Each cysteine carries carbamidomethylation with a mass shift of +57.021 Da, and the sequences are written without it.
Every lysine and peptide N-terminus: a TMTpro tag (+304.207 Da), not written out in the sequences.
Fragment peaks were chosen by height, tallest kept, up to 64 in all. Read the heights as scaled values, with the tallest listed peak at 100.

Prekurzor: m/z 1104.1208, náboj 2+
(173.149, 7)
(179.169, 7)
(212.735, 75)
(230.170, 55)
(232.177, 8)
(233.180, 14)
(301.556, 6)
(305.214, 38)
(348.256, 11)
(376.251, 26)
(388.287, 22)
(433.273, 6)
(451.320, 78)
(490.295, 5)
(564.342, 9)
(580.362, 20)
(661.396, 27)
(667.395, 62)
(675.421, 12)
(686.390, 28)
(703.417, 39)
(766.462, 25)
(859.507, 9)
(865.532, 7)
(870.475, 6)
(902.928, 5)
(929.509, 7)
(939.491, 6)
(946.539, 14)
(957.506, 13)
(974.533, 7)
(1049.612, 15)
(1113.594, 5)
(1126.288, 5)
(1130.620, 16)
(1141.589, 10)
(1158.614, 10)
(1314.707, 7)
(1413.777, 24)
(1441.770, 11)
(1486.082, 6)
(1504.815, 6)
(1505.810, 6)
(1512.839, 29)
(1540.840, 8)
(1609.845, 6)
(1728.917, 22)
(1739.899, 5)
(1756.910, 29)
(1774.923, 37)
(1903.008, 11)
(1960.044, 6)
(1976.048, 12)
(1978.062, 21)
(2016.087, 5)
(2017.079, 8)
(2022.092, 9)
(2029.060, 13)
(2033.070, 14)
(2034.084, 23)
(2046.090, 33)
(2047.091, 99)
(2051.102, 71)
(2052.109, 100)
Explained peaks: 451.320 = y1 +K; 580.362 = y2 +E; 667.395 = y3 +S; 766.462 = y4 +V; 865.532 = y5 +V; 1049.612 = y7 +PS; 1504.815 = y12; 376.251 = b1 +A; 433.273 = b2 +G; 490.295 = b3 +G; 703.417 = b5 +GR; 974.533 = b8 +PSS; 1158.614 = b10 +PS; 1441.770 = b13 +PSV; 1540.840 = b14 +V; 1756.910 = b16 +SE; 686.390 = b5-NH3; 870.475 = b7-NH3; 957.506 = b8-NH3; 1141.589 = b10-NH3; 1739.899 = b16-NH3; 348.256 = a1; 675.421 = a5; 946.539 = a8; 1130.620 = a10; 1413.777 = a13; 1512.839 = a14; 1728.917 = a16; 305.214 = cleaved tag; 1505.810 = y12 13C
Candidate sequences: {"AGGGRPSSPSPSVVSEK": "firm"}
Modified residues: only the fixed ones | Protein match: Calcium-dependent secretion activator 1 (Cadps, Q62717) | Protein positions: 82-98 | Protein's organism: Rattus norvegicus | Measured neutral mass: 2206.227 Da

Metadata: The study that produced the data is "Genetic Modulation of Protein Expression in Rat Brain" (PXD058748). Derived from Rattus norvegicus. Sample details: material: whole brain. Digestion of the proteins employed trypsin. Fragmentation was carried out by HCD, with Orbitrap Fusion as the instrument.